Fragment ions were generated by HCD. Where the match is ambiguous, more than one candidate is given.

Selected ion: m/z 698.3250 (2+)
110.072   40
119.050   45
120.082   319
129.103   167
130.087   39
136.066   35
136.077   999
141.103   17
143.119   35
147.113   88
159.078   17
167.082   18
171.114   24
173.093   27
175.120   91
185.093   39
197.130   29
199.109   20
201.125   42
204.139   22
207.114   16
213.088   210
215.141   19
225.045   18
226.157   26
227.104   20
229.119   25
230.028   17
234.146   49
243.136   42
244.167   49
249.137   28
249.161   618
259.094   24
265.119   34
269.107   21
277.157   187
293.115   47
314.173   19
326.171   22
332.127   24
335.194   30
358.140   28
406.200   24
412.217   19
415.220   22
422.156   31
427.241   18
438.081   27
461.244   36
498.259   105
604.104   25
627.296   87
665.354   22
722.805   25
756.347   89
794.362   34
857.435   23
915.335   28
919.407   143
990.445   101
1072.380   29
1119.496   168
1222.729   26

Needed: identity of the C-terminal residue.
Lysine (K).

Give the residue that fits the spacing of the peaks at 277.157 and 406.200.
Delta = 129.043; match: glutamate (E) (residue mass 129.043).

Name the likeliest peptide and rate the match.
YLEAYEEYTSK
Estimated confidence: firm
Alternatives: none close

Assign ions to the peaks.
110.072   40 unassigned
119.050   45 unassigned
120.082   319 unassigned
129.103   167 y1-H2O
130.087   39 y1-NH3
136.066   35 unassigned
136.077   999 imm Y
141.103   17 unassigned
143.119   35 unassigned
147.113   88 y1
159.078   17 unassigned
167.082   18 unassigned
171.114   24 unassigned
173.093   27 unassigned
175.120   91 unassigned
185.093   39 unassigned
197.130   29 unassigned
199.109   20 unassigned
201.125   42 unassigned
204.139   22 unassigned
207.114   16 unassigned
213.088   210 unassigned
215.141   19 int LE-CO
225.045   18 unassigned
226.157   26 unassigned
227.104   20 unassigned
229.119   25 unassigned
230.028   17 unassigned
234.146   49 y2
243.136   42 int LE
244.167   49 unassigned
249.137   28 unassigned
249.161   618 a2
259.094   24 int EE
265.119   34 int YT
269.107   21 unassigned
277.157   187 b2
293.115   47 int YE
314.173   19 int LEA
326.171   22 unassigned
332.127   24 unassigned
335.194   30 y3
358.140   28 unassigned
406.200   24 b3
412.217   19 unassigned
415.220   22 unassigned
422.156   31 int YEE
427.241   18 unassigned
438.081   27 unassigned
461.244   36 unassigned
498.259   105 y4
604.104   25 unassigned
627.296   87 y5
665.354   22 unassigned
722.805   25 unassigned
756.347   89 y6
794.362   34 unassigned
857.435   23 unassigned
915.335   28 unassigned
919.407   143 y7
990.445   101 y8
1072.380   29 unassigned
1119.496   168 y9
1222.729   26 unassigned

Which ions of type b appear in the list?
b2 and b3.

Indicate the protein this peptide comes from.
Serine/threonine-protein kinase B-raf (BRAF, P15056), residues 78 to 88.